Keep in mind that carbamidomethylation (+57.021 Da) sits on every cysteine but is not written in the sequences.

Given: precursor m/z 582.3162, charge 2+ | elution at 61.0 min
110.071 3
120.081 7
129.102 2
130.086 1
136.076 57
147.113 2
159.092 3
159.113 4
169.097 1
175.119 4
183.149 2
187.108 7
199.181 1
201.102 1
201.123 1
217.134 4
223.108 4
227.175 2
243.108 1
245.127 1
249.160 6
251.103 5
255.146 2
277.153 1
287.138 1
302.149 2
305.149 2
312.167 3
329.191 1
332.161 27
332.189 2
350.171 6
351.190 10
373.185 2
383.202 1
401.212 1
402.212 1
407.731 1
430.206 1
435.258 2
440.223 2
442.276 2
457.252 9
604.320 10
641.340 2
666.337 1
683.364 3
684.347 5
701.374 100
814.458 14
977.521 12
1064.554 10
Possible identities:
#1 VSYLPFGAGPR 0.99
Mods: none | Calculated mass: 1162.6135 Da | Cleavages seen: 8 of 10 | Protein: Steroid 17-alpha-hydroxylase/17,20 lyase (CYP17A1, P05093) | Position in protein: 430-440 | Measured neutral mass: 1162.618 Da
Annotation:
175.119  y1 +R
329.191  y3 +GP
457.252  y5 +GA
604.320  y6 +F
701.374  y7 +P
351.190  y7++
814.458  y8 +L
407.731  y8++
977.521  y9 +Y
1064.554  y10 +S
187.108  b2 +VS
350.171  b3 +Y
255.146  y2-NH3
312.167  y3-NH3
383.202  y4-NH3
440.223  y5-NH3
684.347  y7-NH3
169.097  b2-H2O
332.161  b3-H2O
159.113  a2
217.134  int(PF-CO)
223.108  int(SY-CO)
245.127  int(PF)
249.160  int(YL-CO)
251.103  int(SY)
277.153  int(YL)
302.149  int(PFG)
373.185  int(PFGA)
430.206  int(PFGAG)
120.081  immonium F
136.076  immonium Y

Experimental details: Species of origin: Homo sapiens. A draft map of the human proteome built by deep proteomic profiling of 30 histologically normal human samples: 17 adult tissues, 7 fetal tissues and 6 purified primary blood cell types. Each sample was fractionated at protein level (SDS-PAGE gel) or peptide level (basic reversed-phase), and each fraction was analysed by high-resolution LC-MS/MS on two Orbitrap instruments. Sample conditions: clinical group: histologically normal; time: adult; material: adrenal gland; extract: SDS-PAGE gel protein fractionation; method: gel fractionation, LTQ Orbitrap Elite; fraction: 14. Fragmentation | HCD.